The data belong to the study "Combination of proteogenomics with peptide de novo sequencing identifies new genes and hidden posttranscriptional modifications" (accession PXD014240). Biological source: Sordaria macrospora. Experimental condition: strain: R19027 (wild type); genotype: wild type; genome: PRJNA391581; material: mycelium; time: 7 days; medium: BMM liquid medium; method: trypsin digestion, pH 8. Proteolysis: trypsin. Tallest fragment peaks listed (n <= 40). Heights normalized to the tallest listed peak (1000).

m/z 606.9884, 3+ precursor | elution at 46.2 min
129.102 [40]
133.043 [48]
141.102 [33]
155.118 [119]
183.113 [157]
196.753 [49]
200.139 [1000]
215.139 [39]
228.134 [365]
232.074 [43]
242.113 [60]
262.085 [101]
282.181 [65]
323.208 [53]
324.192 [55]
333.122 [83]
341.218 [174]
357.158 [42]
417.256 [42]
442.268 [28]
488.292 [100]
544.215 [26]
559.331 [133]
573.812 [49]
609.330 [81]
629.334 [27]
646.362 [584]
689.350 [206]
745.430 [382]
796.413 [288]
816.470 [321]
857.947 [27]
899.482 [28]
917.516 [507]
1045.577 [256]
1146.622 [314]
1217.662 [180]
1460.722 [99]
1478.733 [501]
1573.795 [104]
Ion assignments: 417.256 [y3], 488.292 [y4], 559.331 [y5], 646.362 [y6], 745.430 [y7], 816.470 [y8], 917.516 [y9], 1045.577 [y10], 1146.622 [y11], 573.812 [y11++], 1217.662 [y12], 609.330 [y12++], 689.350 [y13++], 1478.733 [y14], 796.413 [y15++], 228.134 [b2], 341.218 [b3], 442.268 [b4], 129.102 [y1-H2O], 629.334 [y6-NH3], 1460.722 [y14-H2O], 1573.795 [y15-H2O], 323.208 [b3-H2O], 324.192 [b3-NH3], 200.139 [a2], 215.139 [int(LT)], 232.074 [int(C[+57.0215]A)], 262.085 [int(TC[+57.0215])], 333.122 [int(TC[+57.0215]A)], 133.043 [imm C(cam)]
Putative IDs:
  NLLTC[+57.0215]ATQTAVSAANRK [99%]
Formula: C74H131N25O26S
Matched intensity: 91%
Backbone bonds with an ion: 13 of 16
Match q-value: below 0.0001
From protein: Succinate dehydrogenase [ubiquinone] flavoprotein subunit, mitochondrial (SMACR_01605, A0A8S9A099)
Location: 572-588
Organism: Sordaria macrospora
Precursor neutral mass: 1817.943 Da